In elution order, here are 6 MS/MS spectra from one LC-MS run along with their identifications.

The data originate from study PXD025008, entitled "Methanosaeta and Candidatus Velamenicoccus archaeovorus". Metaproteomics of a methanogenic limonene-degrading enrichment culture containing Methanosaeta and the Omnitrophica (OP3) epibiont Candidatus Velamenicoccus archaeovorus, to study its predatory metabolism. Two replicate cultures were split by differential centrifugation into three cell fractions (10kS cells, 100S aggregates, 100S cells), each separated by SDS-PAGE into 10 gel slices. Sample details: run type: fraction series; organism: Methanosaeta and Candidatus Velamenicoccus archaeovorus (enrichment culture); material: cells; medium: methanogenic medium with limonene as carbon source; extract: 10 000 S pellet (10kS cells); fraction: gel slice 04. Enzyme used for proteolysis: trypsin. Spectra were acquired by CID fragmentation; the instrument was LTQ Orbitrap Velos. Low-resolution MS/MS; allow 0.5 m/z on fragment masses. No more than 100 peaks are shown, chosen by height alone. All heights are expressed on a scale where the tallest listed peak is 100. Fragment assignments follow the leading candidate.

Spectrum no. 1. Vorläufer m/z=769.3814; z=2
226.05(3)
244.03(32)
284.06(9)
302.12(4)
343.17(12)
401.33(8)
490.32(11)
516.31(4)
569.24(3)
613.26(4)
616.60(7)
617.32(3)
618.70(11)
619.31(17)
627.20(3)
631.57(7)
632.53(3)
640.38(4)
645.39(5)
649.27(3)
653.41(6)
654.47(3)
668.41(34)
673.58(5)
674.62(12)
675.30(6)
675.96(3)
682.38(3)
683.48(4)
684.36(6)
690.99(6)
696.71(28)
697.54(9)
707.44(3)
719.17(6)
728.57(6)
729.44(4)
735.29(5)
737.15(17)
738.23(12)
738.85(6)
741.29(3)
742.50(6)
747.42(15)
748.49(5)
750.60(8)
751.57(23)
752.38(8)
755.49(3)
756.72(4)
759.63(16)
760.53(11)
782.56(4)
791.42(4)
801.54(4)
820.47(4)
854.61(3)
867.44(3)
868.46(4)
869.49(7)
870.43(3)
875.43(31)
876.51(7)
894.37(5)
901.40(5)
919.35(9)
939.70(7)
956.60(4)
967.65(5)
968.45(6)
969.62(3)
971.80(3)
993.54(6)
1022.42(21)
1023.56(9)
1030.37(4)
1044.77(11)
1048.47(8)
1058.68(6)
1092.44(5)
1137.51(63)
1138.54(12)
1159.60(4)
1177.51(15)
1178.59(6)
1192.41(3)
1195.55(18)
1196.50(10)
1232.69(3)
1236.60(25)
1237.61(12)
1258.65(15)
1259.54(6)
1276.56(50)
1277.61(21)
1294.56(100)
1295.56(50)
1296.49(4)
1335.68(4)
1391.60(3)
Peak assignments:
ion	m/z
y2	244.03
y3	343.17
y4	490.32
y5	619.31
y6	747.42
y7	875.43
y8	1022.42
y9	1137.51
y9(2+)	569.24
y10	1236.60
y10(2+)	618.70
y11	1335.68
y11(2+)	668.41
b3	302.12
b4	401.33
b5	516.31
b7	791.42
b8	919.35
b9	1048.47
b10	1195.55
b11	1294.56
b12	1391.60
b3-H2O	284.06
b8-H2O	901.40
b9-H2O	1030.37
b10-H2O	1177.51
b11-H2O	1276.56
y6 iso1	748.49
y7 iso1	876.51
y8 iso1	1023.56
y9 iso1	1138.54
b10 iso1	1196.50
y10 iso1	1237.61
b11-H2O iso1	1277.61
b11 iso1	1295.56
Hits: {"TTVVDM[Oxidation]QQEFVPK": "very strong"}

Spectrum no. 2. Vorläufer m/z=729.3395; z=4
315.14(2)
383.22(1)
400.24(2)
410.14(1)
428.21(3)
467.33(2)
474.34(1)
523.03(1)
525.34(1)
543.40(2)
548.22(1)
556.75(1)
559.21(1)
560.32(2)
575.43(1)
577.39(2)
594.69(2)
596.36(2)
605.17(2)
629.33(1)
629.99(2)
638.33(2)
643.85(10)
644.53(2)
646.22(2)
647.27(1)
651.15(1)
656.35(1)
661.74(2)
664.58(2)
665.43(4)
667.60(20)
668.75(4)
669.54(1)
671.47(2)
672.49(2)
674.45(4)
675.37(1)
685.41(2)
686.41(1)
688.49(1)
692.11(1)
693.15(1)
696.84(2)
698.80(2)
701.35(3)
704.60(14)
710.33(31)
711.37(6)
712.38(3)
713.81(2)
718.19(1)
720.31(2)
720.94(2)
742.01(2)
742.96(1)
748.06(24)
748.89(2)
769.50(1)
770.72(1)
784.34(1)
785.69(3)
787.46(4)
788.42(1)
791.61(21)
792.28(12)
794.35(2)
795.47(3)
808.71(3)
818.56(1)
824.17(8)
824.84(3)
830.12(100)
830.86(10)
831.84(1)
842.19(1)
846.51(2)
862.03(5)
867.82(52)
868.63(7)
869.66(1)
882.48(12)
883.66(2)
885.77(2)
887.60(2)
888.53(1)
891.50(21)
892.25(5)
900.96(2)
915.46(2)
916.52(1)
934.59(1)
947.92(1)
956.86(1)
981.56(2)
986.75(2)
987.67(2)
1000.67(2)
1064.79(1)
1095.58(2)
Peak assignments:
ion	m/z
y6	685.41
y18(3+)	643.85
y20(3+)	710.33
y21(3+)	748.06
y22(3+)	791.61
y24(3+)	867.82
b5	428.21
b6	543.40
b7	674.45
b8	787.46
y19(3+) or y6-H2O	667.60
y23-H2O(3+) or y23-NH3(3+)	824.17
y8-NH3 or y17-H2O(2+)	882.48
y17(2+) or y25(3+)	891.50
b7 iso1	675.37
y6 iso1	686.41
b8 iso1	788.42
Hits: {"GGEALDMLQAM[Oxidation]NTGHDGSLTTIHANSTR": "very strong"}

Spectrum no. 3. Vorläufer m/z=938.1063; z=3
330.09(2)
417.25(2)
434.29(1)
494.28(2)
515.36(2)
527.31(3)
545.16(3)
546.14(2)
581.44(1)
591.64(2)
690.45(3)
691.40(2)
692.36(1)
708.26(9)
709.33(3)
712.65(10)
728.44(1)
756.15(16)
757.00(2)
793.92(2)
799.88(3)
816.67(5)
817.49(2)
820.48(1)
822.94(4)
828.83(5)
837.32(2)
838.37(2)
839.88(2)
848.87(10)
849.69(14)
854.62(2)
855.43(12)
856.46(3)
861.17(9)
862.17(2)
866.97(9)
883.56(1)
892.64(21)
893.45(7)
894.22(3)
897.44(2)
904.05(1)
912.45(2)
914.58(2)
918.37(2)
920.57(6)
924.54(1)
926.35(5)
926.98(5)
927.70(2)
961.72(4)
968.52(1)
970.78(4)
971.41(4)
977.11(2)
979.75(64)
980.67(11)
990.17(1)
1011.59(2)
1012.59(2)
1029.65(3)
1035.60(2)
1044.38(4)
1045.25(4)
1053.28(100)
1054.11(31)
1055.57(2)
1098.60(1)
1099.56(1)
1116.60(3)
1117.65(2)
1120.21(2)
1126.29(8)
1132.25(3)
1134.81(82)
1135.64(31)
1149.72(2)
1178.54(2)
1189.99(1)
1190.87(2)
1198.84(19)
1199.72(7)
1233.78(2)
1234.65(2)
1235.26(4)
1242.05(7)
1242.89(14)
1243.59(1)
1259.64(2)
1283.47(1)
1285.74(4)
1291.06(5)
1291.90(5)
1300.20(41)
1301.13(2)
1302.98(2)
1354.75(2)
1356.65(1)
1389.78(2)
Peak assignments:
ion	m/z
y13(2+)	712.65
y14(2+)	756.15
y15(2+)	848.87
y16(2+)	892.64
y18(2+)	979.75
y19(2+)	1053.28
y20(2+)	1134.81
y21(2+)	1198.84
y22(2+)	1242.05
y23(3+)	866.97
b3	330.09
b4	417.25
b5	545.16
b6	708.26
b7	855.43
b10	1116.60
b20(2+)	1149.72
b7-H2O	837.32
b7-NH3	838.37
y23-H2O(3+) or y23-NH3(3+)	861.17
b6 iso1	709.33
b7 iso1	856.46
b10 iso1	1117.65
Hits: {"DVDSQYFSSSWSNENHITTVGITPK": "very strong"}

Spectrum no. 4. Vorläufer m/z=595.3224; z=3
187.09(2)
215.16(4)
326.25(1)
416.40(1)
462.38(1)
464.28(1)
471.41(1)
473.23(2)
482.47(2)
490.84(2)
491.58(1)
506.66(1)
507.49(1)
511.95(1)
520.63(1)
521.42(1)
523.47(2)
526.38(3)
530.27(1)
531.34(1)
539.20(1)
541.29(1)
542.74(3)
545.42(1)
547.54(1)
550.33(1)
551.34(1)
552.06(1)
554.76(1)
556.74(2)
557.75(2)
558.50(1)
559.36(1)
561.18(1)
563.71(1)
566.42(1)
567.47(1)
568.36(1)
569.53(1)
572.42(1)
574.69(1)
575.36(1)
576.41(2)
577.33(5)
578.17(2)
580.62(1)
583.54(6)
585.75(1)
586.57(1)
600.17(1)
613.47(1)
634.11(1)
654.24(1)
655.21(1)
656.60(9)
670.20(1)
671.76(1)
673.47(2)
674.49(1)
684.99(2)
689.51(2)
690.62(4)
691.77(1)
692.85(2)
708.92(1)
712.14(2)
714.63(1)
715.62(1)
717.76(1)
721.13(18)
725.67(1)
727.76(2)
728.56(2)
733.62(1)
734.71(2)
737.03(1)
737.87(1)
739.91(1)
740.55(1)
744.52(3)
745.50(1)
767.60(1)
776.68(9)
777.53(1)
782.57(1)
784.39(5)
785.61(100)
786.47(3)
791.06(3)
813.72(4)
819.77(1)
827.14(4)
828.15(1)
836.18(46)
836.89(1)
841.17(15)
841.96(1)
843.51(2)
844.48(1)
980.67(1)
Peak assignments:
ion	m/z
y6	673.47
y7	744.52
y9(2+)	490.84
y10(2+)	526.38
y12(2+)	656.60
y13(2+)	721.13
y14(2+)	785.61
y15(2+)	836.18
y15(3+)	557.75
b2	215.16
b10(2+)	556.74
b14(2+)	791.06
y14-H2O(2+)	776.68
y15-H2O(2+)	827.14
y6 iso1	674.49
y7 iso1	745.50
Hits: {"ITEEIFAHVAQEVLGK": "very strong"}

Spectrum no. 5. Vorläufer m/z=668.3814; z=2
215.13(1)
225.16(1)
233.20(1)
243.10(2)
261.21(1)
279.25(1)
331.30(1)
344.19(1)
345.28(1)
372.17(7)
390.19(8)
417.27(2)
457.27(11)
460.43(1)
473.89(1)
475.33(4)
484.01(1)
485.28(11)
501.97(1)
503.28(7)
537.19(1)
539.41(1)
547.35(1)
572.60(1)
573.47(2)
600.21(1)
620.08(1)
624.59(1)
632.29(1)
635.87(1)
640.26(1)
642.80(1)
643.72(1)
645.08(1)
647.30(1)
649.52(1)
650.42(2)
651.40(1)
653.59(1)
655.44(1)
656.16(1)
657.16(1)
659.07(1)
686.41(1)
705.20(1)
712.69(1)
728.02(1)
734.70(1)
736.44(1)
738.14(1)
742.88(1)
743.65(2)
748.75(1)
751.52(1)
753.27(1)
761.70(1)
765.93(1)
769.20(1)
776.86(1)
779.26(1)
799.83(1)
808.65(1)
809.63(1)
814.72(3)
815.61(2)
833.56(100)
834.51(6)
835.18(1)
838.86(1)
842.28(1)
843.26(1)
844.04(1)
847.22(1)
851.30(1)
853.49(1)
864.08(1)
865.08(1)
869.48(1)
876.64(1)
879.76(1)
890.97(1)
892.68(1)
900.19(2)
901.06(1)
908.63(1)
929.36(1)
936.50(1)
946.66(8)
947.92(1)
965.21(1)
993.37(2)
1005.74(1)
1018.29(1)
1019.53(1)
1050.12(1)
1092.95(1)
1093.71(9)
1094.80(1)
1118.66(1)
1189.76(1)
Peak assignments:
ion	m/z
y7	833.56
y7(2+)	417.27
y8	946.66
y9	1093.71
b2	243.10
b3	390.19
b4	503.28
b3-H2O	372.17
b4-H2O	485.28
a4	475.33
y7 iso1	834.51
y9 iso1	1094.80
Hits: {"ELFIPYLELAK": "very strong"}

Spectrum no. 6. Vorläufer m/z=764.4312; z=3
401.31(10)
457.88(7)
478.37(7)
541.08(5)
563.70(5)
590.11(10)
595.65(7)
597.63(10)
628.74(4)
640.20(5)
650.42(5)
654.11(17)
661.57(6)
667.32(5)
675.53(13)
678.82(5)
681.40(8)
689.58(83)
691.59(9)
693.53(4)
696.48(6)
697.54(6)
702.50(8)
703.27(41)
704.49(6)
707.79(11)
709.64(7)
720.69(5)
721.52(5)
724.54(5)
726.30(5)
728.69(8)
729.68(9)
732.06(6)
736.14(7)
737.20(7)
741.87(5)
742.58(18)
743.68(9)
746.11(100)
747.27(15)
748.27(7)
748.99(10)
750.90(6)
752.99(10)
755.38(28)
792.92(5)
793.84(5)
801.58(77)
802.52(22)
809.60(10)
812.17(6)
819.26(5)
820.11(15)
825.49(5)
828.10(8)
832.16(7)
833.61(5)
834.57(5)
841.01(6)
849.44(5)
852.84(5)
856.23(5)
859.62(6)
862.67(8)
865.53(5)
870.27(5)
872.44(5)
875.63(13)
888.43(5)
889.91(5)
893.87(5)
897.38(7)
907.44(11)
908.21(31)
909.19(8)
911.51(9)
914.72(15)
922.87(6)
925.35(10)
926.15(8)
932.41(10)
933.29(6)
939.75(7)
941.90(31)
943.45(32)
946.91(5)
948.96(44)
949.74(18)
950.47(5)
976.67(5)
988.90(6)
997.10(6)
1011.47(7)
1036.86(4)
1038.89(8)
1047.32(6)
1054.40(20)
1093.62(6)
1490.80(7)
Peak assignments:
ion	m/z
y4	478.37
y7	801.58
y7(2+)	401.31
y8	914.72
y17(2+)	948.96
y19(2+)	1054.40
y19(3+)	703.27
b7	742.58
b13(2+)	689.58
b14	1490.80
b14(2+)	746.11
b17(2+)	907.44
b18(2+)	943.45
y16-H2O(2+)	875.63
b7-H2O	724.54
b7 iso1	743.68
y7 iso1	802.52
Hits: {"AIPLEAFHGVENVIPILAPYK": "very strong"}